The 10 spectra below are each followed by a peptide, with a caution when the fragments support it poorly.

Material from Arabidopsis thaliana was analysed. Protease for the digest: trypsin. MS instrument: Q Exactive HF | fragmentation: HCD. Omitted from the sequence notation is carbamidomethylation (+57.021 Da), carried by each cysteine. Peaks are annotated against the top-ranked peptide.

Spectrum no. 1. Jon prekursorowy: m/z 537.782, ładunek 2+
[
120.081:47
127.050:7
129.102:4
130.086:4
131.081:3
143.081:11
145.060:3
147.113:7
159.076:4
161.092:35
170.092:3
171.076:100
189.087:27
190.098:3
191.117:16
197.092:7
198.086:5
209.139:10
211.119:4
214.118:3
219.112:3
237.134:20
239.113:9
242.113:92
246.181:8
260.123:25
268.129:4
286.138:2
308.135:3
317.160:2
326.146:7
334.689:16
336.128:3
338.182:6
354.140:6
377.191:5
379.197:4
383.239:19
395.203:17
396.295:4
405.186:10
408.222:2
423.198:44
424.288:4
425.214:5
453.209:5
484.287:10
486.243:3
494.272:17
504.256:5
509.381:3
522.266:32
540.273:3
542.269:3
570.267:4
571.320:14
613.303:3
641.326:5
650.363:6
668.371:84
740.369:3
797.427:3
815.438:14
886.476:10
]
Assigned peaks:
mz,ion
147.11,y1 +K
246.18,y2 +V
383.24,y3 +H
484.29,y4 +T
571.32,y5 +S
668.37,y6 +P
334.69,y6++
815.44,y7 +F
408.22,y7++
886.48,y8 +A
189.09,b2 +TS
260.12,b3 +A
129.10,y1-H2O
130.09,y1-NH3
650.36,y6-H2O
797.43,y7-H2O
171.08,b2-H2O
242.11,b3-H2O
161.09,a2
131.08,int SA-CO
159.08,int SA
191.12,int AF-CO
209.14,int HV-CO
211.12,int TH-CO
219.11,int AF
237.13,int HV
239.11,int TH
268.13,int PST-H2O
286.14,int PST
308.14,int STH-H2O
326.15,int STH
338.18,int THV
423.20,int PSTH
425.21,int STHV
522.27,int PSTHV
120.08,immonium F
Assignment: TSAFPSTHVK, probability 0.99
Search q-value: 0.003 | Precursor neutral mass: 1073.549 Da

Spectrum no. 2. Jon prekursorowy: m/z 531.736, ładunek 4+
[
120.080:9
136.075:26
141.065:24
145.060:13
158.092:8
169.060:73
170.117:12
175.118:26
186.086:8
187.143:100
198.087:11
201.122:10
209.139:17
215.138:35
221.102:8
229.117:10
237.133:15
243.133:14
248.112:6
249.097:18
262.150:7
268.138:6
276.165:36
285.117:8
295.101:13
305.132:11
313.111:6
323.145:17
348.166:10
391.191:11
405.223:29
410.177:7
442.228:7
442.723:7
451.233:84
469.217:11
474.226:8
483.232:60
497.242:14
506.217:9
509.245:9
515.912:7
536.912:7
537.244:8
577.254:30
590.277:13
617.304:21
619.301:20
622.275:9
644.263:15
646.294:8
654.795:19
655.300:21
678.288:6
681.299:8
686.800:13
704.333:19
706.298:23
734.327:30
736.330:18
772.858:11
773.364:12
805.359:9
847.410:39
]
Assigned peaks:
mz,ion
175.12,y1 +R
469.22,y3 +M(ox)F
681.30,y5 +PD
483.23,y7++ +QR
622.28,y9++ +YD
686.80,y10++ +E
736.33,y11++ +V
536.91,y12+++ +H
644.26,b12++
158.09,y1-NH3
405.22,y3-CH4SO
617.30,y5-CH4SO
451.23,y7-CH4SO++
474.23,y7-H2O++
590.28,y9-CH4SO++
654.80,y10-CH4SO++
678.29,y10-NH3++
704.33,y11-CH4SO++
169.06,b2-H2O
313.11,b4-H2O
734.33,b8-H2O
323.15,int GQH
410.18,int SGQH
497.24,int DQRP
120.08,immonium F
136.08,immonium Y
537.24,y12+++ isotope
655.30,y10-CH4SO++ isotope
Assignment: EGGSGQHVEYDQRPDM(ox)FR, probability 0.99
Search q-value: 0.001 | Precursor neutral mass: 2122.915 Da

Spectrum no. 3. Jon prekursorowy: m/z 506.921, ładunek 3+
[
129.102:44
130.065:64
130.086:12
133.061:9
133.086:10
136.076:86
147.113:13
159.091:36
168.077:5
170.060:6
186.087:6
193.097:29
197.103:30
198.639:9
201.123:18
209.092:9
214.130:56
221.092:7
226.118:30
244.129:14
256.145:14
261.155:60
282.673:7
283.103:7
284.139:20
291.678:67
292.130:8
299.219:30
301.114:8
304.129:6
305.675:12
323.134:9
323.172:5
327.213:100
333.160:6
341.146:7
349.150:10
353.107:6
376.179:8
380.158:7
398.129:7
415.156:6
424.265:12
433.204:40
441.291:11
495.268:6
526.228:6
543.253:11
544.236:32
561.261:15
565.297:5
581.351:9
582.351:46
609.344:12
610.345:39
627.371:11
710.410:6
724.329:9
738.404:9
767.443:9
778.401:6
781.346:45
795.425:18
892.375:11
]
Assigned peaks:
mz,ion
147.11,y1 +K
261.16,y2 +N
376.18,y3 +D
433.20,y4 +G
561.26,y5 +Q
724.33,y6 +Y
781.35,y7 +G
214.13,b2 +GR
327.21,b3 +L
424.27,b4 +P
610.35,b5 +W
305.68,b5++
738.40,b6 +Q
795.43,b7 +G
129.10,y1-H2O
130.09,y1-NH3
244.13,y2-NH3
543.25,y5-H2O
544.24,y5-NH3
892.38,y8-NH3
197.10,b2-NH3
778.40,b7-NH3
299.22,a3
582.35,a5
710.41,a6
186.09,int QG
193.10,int GY-CO
221.09,int GY
256.15,int PW-CO
284.14,int PW
292.13,int YQ
301.11,int QGD
349.15,int QGY
415.16,int QGDN
136.08,immonium Y
159.09,immonium W
Assignment: GRLPWQGYQGDNK, probability 0.99
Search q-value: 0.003 | Precursor neutral mass: 1517.741 Da

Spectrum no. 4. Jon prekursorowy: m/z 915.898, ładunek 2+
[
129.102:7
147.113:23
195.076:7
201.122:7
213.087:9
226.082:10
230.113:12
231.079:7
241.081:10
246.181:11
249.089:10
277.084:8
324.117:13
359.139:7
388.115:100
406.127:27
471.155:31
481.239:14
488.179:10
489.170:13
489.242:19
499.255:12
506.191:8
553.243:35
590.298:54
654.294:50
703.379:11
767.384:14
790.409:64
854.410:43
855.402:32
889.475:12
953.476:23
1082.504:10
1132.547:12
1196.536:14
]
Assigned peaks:
mz,ion
147.11,y1 +K
246.18,y2 +V
553.24,y4 +CM(ox)
654.29,y5 +T
767.38,y6 +I
854.41,y7 +S
953.48,y8 +V
406.13,b3 +EEM(ox)
129.10,y1-H2O
590.30,y5-CH4SO
703.38,y6-CH4SO
790.41,y7-CH4SO
889.48,y8-CH4SO
241.08,b2-H2O
388.12,b3-H2O
489.17,b4-H2O
201.12,int SI
230.11,int TQ
231.08,int M(ox)T-H2O
249.09,int M(ox)T
277.08,int EM(ox)
506.19,int EM(ox)TQ
Assignment: EEM(ox)TQNEVSITCM(ox)VK, probability 0.99
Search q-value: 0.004 | Precursor neutral mass: 1829.781 Da

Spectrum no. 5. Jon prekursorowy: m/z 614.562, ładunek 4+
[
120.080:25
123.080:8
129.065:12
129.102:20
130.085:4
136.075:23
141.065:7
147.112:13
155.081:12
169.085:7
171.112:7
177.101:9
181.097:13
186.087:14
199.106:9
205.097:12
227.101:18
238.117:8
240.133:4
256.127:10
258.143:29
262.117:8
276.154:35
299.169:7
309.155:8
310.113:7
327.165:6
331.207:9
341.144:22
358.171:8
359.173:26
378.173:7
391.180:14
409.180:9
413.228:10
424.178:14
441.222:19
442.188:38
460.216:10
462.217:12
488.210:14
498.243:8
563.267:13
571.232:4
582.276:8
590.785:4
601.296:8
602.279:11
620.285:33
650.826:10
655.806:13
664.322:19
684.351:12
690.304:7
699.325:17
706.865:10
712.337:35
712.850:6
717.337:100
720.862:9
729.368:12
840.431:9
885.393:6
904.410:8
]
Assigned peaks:
mz,ion
147.11,y1 +K
276.15,y2 +E
391.18,y3 +D
462.22,y4 +A
563.27,y5 +T
620.29,y6 +G
717.34,y7 +P
359.17,y7++
205.10,b2 +GF
441.22,b4 +VH
498.24,b5 +G
712.34,b7 +DV
840.43,b8 +K
590.79,b11++ +PEN
664.32,b12++ +F
720.86,b13++ +L
129.10,y1-H2O
130.09,y1-NH3
258.14,y2-H2O
602.28,y6-H2O
699.33,y7-H2O
885.39,y9-NH3
582.28,b11-NH3++
655.81,b12-NH3++
177.10,a2
413.23,a4
155.08,int PG
171.11,int LG
186.09,int GQ
199.11,int PE-CO
227.10,int PE
238.12,int PGT-H2O
256.13,int PGT
262.12,int NF
299.17,int LGQ
310.11,int HGD
327.17,int PGTA
341.14,int PEN
409.18,int VHGD
442.19,int PGTAD
488.21,int PENF
571.23,int PGTADE
601.30,int PENFL
120.08,immonium F
Assignment: GFVHGDVKPENFLLGQPGTADEK, probability 0.99
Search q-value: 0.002 | Precursor neutral mass: 2454.219 Da

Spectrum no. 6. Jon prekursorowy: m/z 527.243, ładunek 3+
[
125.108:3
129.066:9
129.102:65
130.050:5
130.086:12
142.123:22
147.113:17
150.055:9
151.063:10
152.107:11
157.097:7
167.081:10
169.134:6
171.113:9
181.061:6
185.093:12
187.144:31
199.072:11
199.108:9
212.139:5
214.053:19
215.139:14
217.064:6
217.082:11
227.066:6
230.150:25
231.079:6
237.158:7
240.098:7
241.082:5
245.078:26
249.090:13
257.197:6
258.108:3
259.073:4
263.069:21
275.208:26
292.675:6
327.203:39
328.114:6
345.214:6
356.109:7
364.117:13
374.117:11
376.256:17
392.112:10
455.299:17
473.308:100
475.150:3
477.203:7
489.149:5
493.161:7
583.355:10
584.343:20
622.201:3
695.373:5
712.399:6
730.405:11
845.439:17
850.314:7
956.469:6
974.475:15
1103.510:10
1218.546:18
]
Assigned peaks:
mz,ion
147.11,y1 +K
275.21,y2 +K
376.26,y3 +T
473.31,y4 +P
237.16,y4++
730.41,y6 +EQ
845.44,y7 +D
974.48,y8 +E
1218.55,y10 +DE
215.14,b2 +LT
477.20,b4 +M(ox)D
850.31,b7 +EED
129.10,y1-H2O
130.09,y1-NH3
257.20,y2-H2O
455.30,y4-H2O
583.36,y5-H2O
584.34,y5-NH3
292.68,y5-NH3++
712.40,y6-H2O
956.47,y8-H2O
187.14,a2
171.11,int PT-CO
199.11,int PT
212.14,int TK-H2O
217.08,int DE-CO
227.07,int DE-H2O
230.15,int TK
231.08,int TM(ox)-H2O
240.10,int EQ-H2O
245.08,int DE
249.09,int TM(ox)
258.11,int EQ
263.07,int M(ox)D
327.20,int PTK
356.11,int DEE-H2O
364.12,int TM(ox)D
374.12,int DEE
392.11,int M(ox)DE
489.15,int DEED
493.16,int TM(ox)DE
Assignment: LTM(ox)DEEDEQPTKK, probability 0.99
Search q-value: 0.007 | Precursor neutral mass: 1578.707 Da

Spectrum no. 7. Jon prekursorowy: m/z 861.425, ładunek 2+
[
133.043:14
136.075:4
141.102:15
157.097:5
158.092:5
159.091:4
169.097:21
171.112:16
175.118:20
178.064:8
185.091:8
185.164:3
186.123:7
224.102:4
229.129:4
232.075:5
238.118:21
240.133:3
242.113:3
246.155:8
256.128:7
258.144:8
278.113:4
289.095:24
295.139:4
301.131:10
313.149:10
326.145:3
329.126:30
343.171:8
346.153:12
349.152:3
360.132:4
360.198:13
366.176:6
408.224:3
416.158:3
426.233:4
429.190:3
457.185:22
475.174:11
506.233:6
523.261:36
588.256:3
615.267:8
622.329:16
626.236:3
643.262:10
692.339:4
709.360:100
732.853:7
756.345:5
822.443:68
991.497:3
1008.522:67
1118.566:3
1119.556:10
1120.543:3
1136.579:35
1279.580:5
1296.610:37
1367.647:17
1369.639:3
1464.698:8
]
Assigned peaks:
mz,ion
175.12,y1 +R
246.16,y2 +A
360.20,y3 +N
523.26,y4 +Y
622.33,y5 +V
709.36,y6 +S
822.44,y7 +I
1008.52,y8 +W
1136.58,y9 +Q
1296.61,y10 +C
1367.65,y11 +A
1464.70,y12 +P
732.85,y12++
171.11,b2 +IG
258.14,b3 +S
426.23,b5 +PA
158.09,y1-NH3
229.13,y2-NH3
343.17,y3-NH3
506.23,y4-NH3
692.34,y6-NH3
991.50,y8-NH3
1118.57,y9-H2O
1119.56,y9-NH3
1279.58,y10-NH3
240.13,b3-H2O
408.22,b5-H2O
141.10,int PA-CO
157.10,int SP-CO
169.10,int PA
185.09,int SP
224.10,int GSP-H2O
232.08,int AC
238.12,int SPA-H2O
242.11,int GSP
256.13,int SPA
278.11,int YN
289.10,int CQ
313.15,int GSPA
329.13,int PAC
349.15,int YNA
360.13,int ACQ
416.16,int SPAC
457.19,int PACQ
475.17,int CQW
588.26,int CQWI
643.26,int PACQW
756.35,int PACQWI
133.04,immonium C(cam)
136.08,immonium Y
159.09,immonium W
Assignment: IGSPACQWISVYNAR, probability 0.99
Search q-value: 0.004 | Precursor neutral mass: 1720.835 Da

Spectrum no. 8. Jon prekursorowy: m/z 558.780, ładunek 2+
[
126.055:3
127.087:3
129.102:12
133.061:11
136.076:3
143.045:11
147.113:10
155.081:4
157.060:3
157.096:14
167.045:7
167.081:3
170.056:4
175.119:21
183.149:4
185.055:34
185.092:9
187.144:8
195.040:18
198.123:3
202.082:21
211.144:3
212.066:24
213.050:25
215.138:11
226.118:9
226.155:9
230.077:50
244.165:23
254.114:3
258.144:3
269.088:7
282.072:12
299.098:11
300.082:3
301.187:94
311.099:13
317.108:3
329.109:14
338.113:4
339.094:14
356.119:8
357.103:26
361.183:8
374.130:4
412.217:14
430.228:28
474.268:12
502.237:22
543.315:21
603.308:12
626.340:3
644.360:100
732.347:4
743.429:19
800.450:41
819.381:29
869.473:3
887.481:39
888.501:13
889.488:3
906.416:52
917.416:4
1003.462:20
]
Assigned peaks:
mz,ion
147.11,y1 +K
244.17,y2 +P
301.19,y3 +G
430.23,y4 +E
543.32,y5 +L
644.36,y6 +T
743.43,y7 +V
800.45,y8 +G
887.48,y9 +S
230.08,b2 +DN
317.11,b3 +S
374.13,b4 +G
129.10,y1-H2O
226.16,y2-H2O
412.22,y4-H2O
869.47,y9-H2O
212.07,b2-H2O
213.05,b2-NH3
299.10,b3-H2O
300.08,b3-NH3
356.12,b4-H2O
357.10,b4-NH3
202.08,a2
127.09,int GP-CO
155.08,int GP
157.10,int GV
187.14,int TL-CO
215.14,int TL
258.14,int GVT
Assignment: DNSGVTLEGPK, probability 0.99
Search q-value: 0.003 | Precursor neutral mass: 1115.545 Da

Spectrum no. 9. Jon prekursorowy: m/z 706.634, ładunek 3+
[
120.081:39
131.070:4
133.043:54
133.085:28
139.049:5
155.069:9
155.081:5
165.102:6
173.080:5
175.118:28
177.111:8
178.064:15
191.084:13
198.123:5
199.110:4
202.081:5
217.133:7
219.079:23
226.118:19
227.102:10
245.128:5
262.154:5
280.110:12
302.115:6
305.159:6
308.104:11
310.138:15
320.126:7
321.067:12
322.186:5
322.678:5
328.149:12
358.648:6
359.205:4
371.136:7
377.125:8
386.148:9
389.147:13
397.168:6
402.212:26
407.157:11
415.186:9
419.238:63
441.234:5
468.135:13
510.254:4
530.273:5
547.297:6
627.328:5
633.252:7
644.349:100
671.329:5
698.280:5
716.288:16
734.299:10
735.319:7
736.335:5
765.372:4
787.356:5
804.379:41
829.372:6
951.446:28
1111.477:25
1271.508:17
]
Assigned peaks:
mz,ion
175.12,y1 +R
322.19,y2 +F
419.24,y3 +P
547.30,y4 +Q
644.35,y5 +P
322.68,y5++
804.38,y6 +C
951.45,y7 +F
1111.48,y8 +C
1271.51,y9 +C
219.08,b2 +M(ox)A
320.13,b3 +T
407.16,b4 +S
633.25,b6 +PE
734.30,b7 +T
305.16,y2-NH3
402.21,y3-NH3
530.27,y4-NH3
627.33,y5-NH3
787.36,y6-NH3
155.08,b2-CH4SO
302.12,b3-H2O
389.15,b4-H2O
716.29,b7-H2O
829.37,b8-H2O
191.08,a2
198.12,int PQ-CO
217.13,int PF-CO
226.12,int PQ
227.10,int PE
245.13,int PF
280.11,int CF-CO
308.10,int CF
310.14,int PET-H2O
321.07,int CC
328.15,int PET
386.15,int CPQ
441.23,int PETL
468.14,int CCF
120.08,immonium F
133.04,immonium C(cam)
Assignment: M(ox)ATSPETLCCFCPQPFR, probability 0.99
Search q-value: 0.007 | Precursor neutral mass: 2116.880 Da

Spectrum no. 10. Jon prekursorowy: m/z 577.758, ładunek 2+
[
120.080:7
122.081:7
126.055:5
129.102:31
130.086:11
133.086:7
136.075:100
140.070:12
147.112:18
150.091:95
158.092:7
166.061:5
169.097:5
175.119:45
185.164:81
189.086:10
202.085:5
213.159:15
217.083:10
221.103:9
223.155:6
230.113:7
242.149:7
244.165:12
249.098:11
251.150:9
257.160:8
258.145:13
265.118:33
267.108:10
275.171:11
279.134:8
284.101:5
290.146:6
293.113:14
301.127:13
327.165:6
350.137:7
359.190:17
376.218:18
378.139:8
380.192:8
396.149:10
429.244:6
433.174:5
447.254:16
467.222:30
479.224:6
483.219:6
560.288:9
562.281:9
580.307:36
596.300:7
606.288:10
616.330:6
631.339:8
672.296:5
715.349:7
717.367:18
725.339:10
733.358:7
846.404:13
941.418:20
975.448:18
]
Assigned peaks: no assignments
Assignment: unidentified
Precursor neutral mass: 1153.501 Da